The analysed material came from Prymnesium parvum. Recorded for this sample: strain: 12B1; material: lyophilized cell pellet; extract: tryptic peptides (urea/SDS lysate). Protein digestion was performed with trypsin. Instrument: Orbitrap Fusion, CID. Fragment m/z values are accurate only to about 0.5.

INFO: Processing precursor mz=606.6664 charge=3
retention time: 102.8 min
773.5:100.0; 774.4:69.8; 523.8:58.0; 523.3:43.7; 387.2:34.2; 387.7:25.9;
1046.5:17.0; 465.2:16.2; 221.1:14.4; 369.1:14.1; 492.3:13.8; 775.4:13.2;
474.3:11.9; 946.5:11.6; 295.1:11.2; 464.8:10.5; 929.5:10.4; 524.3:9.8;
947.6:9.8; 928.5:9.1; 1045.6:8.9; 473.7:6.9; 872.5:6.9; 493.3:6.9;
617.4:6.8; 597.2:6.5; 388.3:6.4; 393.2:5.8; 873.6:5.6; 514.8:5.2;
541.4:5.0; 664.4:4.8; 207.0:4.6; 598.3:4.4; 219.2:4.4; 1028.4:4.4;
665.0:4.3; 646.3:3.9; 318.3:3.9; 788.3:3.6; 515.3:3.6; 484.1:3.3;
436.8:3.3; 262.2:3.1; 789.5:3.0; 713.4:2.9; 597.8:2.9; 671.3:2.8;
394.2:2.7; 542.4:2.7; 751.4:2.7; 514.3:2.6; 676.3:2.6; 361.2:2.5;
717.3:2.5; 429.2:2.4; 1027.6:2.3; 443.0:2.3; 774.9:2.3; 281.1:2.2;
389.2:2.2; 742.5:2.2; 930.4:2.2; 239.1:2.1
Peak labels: 393.2 y3; 492.3 y4; 676.3 y6; 773.5 y7; 387.2 y7^2; 872.5 y8; 436.8 y8^2; 219.2 b2; 318.3 b3; 646.3 b7; 717.3 b8; 946.5 b11; 473.7 b11^2; 1045.6 b12; 523.8 b12^2; 713.4 b16^2; 928.5 b11-H2O; 464.8 b11-H2O^2; 1027.6 b12-H2O
Likeliest peptide: FAVASAVAASAVPALVM(+15.99)AR (high, 99%)
PTMs: oxidation on M17; Formula: C81H136N22O23S; Calculated mass: 1816.9869 Da; Precursor error: -5.3 ppm; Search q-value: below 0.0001; Organism: Prymnesium parvum